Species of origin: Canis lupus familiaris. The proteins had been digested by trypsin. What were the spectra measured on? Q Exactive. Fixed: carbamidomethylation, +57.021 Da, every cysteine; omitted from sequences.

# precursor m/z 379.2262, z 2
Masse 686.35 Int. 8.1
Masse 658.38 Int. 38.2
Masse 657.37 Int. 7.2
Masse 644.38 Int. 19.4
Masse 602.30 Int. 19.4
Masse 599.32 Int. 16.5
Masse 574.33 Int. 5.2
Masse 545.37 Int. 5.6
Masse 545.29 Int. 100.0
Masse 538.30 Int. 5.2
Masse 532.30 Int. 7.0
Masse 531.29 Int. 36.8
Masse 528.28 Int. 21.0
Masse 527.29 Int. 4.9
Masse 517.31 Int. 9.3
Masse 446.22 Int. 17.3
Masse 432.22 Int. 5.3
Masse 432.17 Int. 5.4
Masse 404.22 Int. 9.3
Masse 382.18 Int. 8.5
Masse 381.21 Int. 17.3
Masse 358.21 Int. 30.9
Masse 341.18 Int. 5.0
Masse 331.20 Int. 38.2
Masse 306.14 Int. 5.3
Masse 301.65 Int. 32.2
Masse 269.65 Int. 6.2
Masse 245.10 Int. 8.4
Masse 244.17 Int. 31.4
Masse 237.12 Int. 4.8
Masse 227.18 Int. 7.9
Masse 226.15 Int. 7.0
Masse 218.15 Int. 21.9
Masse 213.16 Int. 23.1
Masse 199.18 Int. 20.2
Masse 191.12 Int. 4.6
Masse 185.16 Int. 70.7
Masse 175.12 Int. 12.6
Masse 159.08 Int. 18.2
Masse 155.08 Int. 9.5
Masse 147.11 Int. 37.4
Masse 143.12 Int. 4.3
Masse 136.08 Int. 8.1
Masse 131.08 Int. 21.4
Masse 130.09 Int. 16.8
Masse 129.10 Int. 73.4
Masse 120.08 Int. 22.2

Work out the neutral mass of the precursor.
756.438 Da; that is (m/z − 1.00728) times 2.

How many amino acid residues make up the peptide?
Residue count: 7.

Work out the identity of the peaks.
y1-H2O+ 129.10 | y1-NH3+ 130.09 | y1+ 147.11 | a2+ 185.16 | b2+ 213.16 | y2-H2O+ 226.15 | y2+ 244.17 | y3+ 331.20 | y4+ 446.22 | y5-H2O+ 527.29 | y5+ 545.29 | y6+ 658.38

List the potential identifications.
1. VLVDSPK 99%

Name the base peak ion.
The peak at m/z 545.29 belongs to y5+, i.e. the last 5 residues (VDSPK), charge 1+.

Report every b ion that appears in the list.
b2.

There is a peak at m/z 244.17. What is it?
The peak at m/z 244.17 is y2+: the last 2 residues (PK), charge 1+.

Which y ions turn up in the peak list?
y1, y2, y3, y4, y5 and y6.